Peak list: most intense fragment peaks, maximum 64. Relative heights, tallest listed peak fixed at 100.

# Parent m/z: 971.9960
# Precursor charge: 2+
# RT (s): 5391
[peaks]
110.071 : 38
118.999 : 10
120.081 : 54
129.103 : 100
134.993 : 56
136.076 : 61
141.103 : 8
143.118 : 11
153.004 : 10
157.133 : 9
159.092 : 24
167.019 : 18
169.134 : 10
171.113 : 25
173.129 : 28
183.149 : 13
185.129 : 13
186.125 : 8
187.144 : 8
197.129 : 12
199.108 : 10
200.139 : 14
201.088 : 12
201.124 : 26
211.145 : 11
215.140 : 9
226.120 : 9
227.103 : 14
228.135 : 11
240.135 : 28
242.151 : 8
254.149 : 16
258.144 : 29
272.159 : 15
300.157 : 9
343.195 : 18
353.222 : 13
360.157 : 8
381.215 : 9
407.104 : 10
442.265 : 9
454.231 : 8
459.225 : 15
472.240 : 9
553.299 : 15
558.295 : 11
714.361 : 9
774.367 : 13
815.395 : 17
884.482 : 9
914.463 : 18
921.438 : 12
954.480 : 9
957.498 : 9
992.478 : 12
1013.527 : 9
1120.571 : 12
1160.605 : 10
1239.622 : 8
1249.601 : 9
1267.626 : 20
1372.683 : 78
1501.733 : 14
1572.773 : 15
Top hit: VASLAEPDFVVTDFAKFS
Probability: 0.99
Could also be: none
Modified residues: none | Chemical formula: C91H135N19O28 | Mass error: +2.6 ppm | Share of listed intensity explained: 34% | Backbone bonds with an ion: 10 of 17 | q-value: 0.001 | Species: Homo sapiens | Residues whose order the peaks leave open: V1-A2, P7-D8, T12-A15, K16-S18
Peak identities: y(3) 381.215, y(7) 815.395, y(8) 914.463, y(9) 1013.527, y(10) 1160.605, y(12) 1372.683, y(13) 1501.733, y(14) 1572.773, b(2) 171.113, b(3) 258.144, b(5) 442.265, b(3)-H2O 240.135, b(4)-H2O 353.222, b(6)-H2O 553.299, a(2) 143.118, internal PDF 360.157, internal PDFV 459.225, internal PDFVV 558.295, immonium F 120.081

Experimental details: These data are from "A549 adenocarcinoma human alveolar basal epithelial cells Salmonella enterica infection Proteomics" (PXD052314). The study covers Escherichia coli and Homo sapiens. The peptides under study were measured in the absence of a protease digestion step. Mass spectrometer: Orbitrap Exploris 480. Fragmentation method: HCD.